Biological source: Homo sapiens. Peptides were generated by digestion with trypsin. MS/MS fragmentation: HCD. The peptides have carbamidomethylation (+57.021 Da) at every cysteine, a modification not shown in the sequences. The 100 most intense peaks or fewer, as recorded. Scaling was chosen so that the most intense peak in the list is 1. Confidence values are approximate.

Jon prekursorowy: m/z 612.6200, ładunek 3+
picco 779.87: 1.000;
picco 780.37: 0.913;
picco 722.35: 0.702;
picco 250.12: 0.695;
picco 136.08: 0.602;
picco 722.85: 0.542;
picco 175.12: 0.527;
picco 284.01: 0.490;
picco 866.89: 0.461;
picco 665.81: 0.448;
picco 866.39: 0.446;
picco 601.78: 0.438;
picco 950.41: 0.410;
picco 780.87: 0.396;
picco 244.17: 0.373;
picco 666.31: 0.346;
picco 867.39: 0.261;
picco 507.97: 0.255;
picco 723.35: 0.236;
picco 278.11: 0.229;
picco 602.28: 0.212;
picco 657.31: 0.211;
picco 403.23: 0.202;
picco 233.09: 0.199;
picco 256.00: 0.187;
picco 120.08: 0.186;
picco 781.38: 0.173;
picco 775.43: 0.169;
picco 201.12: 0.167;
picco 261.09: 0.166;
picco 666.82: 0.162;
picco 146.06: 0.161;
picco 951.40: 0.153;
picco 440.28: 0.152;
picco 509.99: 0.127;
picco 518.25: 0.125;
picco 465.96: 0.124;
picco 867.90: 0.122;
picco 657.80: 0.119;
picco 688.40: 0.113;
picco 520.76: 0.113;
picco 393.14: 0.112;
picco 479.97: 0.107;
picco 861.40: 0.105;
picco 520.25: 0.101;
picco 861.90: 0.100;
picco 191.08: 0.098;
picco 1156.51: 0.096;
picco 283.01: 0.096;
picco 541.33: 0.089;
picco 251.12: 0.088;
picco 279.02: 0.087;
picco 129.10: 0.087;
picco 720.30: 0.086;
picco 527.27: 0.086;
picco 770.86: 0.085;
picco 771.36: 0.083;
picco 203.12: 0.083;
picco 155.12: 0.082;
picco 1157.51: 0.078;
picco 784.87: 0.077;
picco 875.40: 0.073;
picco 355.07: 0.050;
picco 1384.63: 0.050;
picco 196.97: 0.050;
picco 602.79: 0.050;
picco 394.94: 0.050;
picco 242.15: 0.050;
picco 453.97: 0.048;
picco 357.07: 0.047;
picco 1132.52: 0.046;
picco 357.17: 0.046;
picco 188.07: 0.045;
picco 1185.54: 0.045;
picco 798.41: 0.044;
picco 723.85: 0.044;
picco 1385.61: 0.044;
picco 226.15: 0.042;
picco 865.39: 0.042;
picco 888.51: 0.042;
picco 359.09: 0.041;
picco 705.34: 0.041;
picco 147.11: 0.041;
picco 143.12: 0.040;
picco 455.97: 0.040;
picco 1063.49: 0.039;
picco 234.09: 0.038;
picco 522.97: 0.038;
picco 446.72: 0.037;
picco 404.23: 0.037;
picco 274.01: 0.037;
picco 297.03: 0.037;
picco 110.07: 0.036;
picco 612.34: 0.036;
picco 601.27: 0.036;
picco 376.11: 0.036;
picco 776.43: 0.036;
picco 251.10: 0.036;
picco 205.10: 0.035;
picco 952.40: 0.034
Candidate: NYDIQYFSMRDIDR - confident, 99%
Mods: none; Formula: C80H118N22O26S; Monoisotopic mass: 1834.8308 Da; Precursor error: +4.0 ppm; Bonds covered: 10 of 13; Source protein: Arginase-2, mitochondrial (ARG2, P78540); Species: Homo sapiens; Observed mass: 1834.838 Da; Order taken from the database: S8-R10, I12-D13
Fragment matches:
- y12^2, 779.87
- y12^2+i, 780.37
- y11^2, 722.35
- a2, 250.12
- immonium Y, 136.08
- y11^2+i, 722.85
- y1, 175.12
- y10^2, 665.81
- y9^2, 601.78
- y12^2+2i, 780.87
- y10^2+i, 666.31
- y11^2+2i, 723.35
- b2, 278.11
- y9^2+i, 602.28
- y10-NH3^2, 657.31
- y3, 403.23
- immonium F, 120.08
- y12^2+3i, 781.38
- b2-NH3, 261.09
- y4, 518.25
- y10-NH3^2+i, 657.80
- y8^2+i, 520.76
- b3, 393.14
- y13^2, 861.40
- y8^2, 520.25
- y13^2+i, 861.90
- a2+i, 251.12
- y12-H2O^2, 770.86
- y12-H2O^2+i, 771.36
- y7-NH3, 875.40
- y9^2+2i, 602.79
- IQ internal, 242.15
- DIQ internal, 357.17
- y9-NH3, 1185.54
- y11^2+3i, 723.85
- y7^2, 446.72
- y3+i, 404.23
- b3-NH3, 376.11